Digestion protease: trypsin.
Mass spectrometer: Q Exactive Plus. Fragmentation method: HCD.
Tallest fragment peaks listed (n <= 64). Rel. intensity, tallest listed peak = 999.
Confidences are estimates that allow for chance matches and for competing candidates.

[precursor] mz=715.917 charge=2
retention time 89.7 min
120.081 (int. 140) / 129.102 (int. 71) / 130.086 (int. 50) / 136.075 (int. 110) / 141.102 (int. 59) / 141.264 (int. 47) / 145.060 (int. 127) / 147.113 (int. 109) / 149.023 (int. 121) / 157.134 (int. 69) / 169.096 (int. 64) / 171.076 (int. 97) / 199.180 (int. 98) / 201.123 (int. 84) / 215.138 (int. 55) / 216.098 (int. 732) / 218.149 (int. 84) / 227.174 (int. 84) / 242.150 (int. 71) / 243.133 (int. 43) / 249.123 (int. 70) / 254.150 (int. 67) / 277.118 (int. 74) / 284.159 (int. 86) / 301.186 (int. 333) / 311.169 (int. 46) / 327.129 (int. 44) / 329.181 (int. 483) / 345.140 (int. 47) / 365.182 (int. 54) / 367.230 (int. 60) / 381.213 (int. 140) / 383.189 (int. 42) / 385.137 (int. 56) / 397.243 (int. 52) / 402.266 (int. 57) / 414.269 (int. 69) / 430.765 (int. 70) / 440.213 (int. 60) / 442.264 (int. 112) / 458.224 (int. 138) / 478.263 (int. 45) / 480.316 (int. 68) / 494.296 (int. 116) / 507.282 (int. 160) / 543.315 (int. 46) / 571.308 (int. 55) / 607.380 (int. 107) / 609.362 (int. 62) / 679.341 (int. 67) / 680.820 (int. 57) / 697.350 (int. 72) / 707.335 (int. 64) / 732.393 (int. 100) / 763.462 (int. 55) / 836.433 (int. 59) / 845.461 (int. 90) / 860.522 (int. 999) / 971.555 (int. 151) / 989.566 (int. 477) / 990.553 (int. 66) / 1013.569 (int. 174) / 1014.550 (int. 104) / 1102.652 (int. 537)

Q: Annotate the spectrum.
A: y(1) (147.113); y(3) (381.213); y(4) (494.296); y(5) (607.380); y(8) (860.522); y(8)²⁺ (430.765); y(9) (989.566); y(10) (1102.652); b(2) (145.060); b(3) (216.098); b(4) (329.181); b(5) (442.264); b(6) (571.308); y(1)-H2O (129.102); y(1)-NH3 (130.086); y(9)-H2O (971.555); y(10)-NH3²⁺ (543.315); b(4)-H2O (311.169); a(4) (301.186); a(5) (414.269); II-CO internal (199.180); LS internal (201.123); IE-CO internal (215.138); II internal (227.174); GAI internal (242.150); IE internal (243.133); PGV internal (254.150); PGVL internal (367.230); EPGV internal (383.189); PGVLL internal (480.316); imm. F (120.081)

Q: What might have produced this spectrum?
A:
1) SGAIIEPGVLLSFK | 99%

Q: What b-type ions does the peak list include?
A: b2, b3, b4, b5 and b6.

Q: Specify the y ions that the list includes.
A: y1, y3, y4, y5, y8, y9 and y10.

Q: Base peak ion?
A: The ion y(8) accounts for m/z 860.522: the last 8 residues (PGVLLSFK), charge 1+.